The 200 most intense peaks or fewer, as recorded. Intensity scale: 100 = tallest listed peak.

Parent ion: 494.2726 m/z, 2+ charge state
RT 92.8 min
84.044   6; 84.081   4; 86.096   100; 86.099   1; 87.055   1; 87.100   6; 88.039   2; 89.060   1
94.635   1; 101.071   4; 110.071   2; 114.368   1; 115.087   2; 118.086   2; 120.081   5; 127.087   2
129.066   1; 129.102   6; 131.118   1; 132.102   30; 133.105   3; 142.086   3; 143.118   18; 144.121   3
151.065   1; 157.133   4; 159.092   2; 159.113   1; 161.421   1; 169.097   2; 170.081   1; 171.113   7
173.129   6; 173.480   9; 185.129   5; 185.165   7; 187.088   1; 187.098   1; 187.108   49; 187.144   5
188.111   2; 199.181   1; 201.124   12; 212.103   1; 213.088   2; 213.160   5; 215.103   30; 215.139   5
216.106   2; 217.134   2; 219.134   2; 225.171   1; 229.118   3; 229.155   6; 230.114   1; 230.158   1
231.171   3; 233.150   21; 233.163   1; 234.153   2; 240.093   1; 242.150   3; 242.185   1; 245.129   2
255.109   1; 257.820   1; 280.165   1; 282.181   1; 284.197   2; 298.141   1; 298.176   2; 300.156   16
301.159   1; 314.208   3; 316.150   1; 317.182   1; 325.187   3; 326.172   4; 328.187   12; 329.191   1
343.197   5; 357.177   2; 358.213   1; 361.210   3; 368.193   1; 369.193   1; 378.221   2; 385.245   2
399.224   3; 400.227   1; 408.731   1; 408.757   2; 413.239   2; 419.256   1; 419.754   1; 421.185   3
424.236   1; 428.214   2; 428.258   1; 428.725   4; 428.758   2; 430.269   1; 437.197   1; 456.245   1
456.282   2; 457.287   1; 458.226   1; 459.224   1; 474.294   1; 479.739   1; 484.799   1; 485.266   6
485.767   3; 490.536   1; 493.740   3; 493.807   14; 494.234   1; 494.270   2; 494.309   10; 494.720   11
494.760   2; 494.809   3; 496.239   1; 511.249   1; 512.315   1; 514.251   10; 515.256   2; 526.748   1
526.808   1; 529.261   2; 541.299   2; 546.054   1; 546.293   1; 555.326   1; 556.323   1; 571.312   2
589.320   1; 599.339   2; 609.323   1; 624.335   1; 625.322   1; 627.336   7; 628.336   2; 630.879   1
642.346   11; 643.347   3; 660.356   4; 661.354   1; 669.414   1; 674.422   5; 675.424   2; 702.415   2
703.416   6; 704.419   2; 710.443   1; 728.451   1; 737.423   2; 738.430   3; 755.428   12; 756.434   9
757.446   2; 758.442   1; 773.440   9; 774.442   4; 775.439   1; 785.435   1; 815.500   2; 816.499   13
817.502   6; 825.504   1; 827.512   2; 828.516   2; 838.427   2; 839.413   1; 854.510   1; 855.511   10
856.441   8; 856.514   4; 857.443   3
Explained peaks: [(86.096, "immonium L/I"), (187.108, "a2"), (132.102, "y1"), (215.103, "b2"), (233.150, "y2"), (300.156, "int IAD"), (328.187, "b3"), (755.428, "y7-H2O"), (201.124, "int DI-CO"), (642.346, "y6-H2O"), (514.251, "b5"), (756.434, "y7-H2O isotope"), (773.440, "y7"), (856.441, "b8"), (627.336, "b6"), (185.165, "int VI-CO"), (87.100, "immonium L/I isotope"), (84.044, "immonium Q-NH3"), (485.266, "prec-H2O^2"), (215.139, "y2-H2O"), (213.160, "int VI"), (185.129, "int IA"), (343.197, "y3-H2O"), (774.442, "y7 isotope"), (157.133, "int IA-CO"), (660.356, "y6"), (101.071, "immonium Q"), (399.224, "b4"), (361.210, "y3"), (242.150, "int IQ"), (643.347, "y6-H2O isotope"), (133.105, "y1 isotope"), (857.443, "b8 isotope"), (485.767, "prec-H2O^2 isotope"), (229.118, "int DI"), (428.214, "int ADIQ"), (188.111, "a2 isotope"), (599.339, "a6"), (357.177, "int DIQ"), (628.336, "b6 isotope"), (838.427, "b8-H2O"), (515.256, "b5 isotope"), (456.282, "y4-H2O"), (216.106, "b2 isotope"), (88.039, "a1"), (571.312, "y5-H2O"), (494.270, "prec^2"), (413.239, "int IADI"), (234.153, "y2 isotope"), (496.239, "b5-H2O"), (458.226, "int DIQT"), (474.294, "y4"), (661.354, "y6 isotope"), (230.114, "int QT"), (301.159, "int IAD isotope"), (212.103, "int QT-H2O"), (775.439, "y7 2nd isotope"), (400.227, "b4 isotope"), (609.323, "b6-H2O"), (839.413, "b8-NH3"), (589.320, "y5"), (329.191, "b3 isotope"), (457.287, "y4-H2O isotope")]
Likeliest peptide: DVIADIQTI
Assignment confidence: 99%
PTMs: none
Chemical formula: C43H74N10O16
Calculated mass: 986.5284 Da
Precursor mass error: +2.2 ppm
Cleavages seen: 7 of 8
Protein: Protein PRR14L (PRR14L, Q5THK1)
Position in protein: 699-707
Species: Homo sapiens
Residues whose order the peaks leave open: D1-V2
Likely also present: GLLDRLSVL (2+, m/z 493.31): b2 171.113, y2 231.171, b3 284.197, b5 555.326, y6 702.415, y7 815.500, b8 854.510

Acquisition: Species: Homo sapiens. Experimental condition: run type: fraction series; strain: SK-N-MC expressing HLA-A*02:01; material: cells; health: Ewing sarcoma; treatment: interferon gamma; dose: 100 IU/mL; time: 24 h; extract: HLA class I peptides (bb7.2 immunoprecipitation); fraction: 4. Protease: none. MS/MS on Orbitrap Fusion, fragmentation by HCD.